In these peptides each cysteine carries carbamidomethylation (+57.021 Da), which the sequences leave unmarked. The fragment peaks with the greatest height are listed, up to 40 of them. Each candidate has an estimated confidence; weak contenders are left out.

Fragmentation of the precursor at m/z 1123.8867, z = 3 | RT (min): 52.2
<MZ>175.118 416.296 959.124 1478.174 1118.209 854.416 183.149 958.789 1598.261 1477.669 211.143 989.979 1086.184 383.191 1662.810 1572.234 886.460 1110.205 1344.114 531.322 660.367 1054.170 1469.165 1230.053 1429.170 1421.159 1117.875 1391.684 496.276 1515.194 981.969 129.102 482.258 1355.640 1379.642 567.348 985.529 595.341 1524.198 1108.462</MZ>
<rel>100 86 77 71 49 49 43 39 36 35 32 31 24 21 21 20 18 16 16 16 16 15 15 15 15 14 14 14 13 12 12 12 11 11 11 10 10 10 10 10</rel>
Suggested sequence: LPIGDVATQYFADRDMFCAGRVPEEDLKR
Estimated probability: 90%
PTMs: only the fixed ones; Molecular formula: C147H229N41O46S2; From protein: T-complex protein 1 subunit eta (CCT7, Q99832); Taxon: Homo sapiens; Residues whose order the peaks leave open: I3-D5, A7-D13, R14-D15, M16-R21, P23-E24, L27-K28
Peak annotations: 175.12 = y1; 416.30 = y3; 531.32 = y4; 660.37 = y5; 886.46 = y7; 985.53 = y8; 854.42 = y14^2+; 989.98 = y16^2+; 1086.18 = y28^3+; 211.14 = b2; 496.28 = b5; 595.34 = b6; 1391.68 = b13; 1662.81 = b15; 1355.64 = b24^2+; 1477.67 = b26^2+; 1598.26 = b28^2+; 1344.11 = y22-NH3^2+; 1379.64 = y23-NH3^2+; 1429.17 = y24-NH3^2+; 1515.19 = y26-NH3^2+; 1469.17 = b26-NH3^2+; 183.15 = a2; 567.35 = a6; 1117.88 = precursor-H2O^3+; 1118.21 = precursor-NH3^3+; 383.19 = internal PIGD; 482.26 = internal PIGDV; 1478.17 = b26^2+ isotope

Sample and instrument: Sample origin: Homo sapiens. Sample details: clinical group: histologically normal; time: fetal; material: testis; extract: basic reversed-phase peptide fractionation; method: basic reversed-phase fractionation, LTQ Orbitrap Elite; fraction: 21. Proteins were proteolysed with trypsin. Ion dissociation was performed by HCD.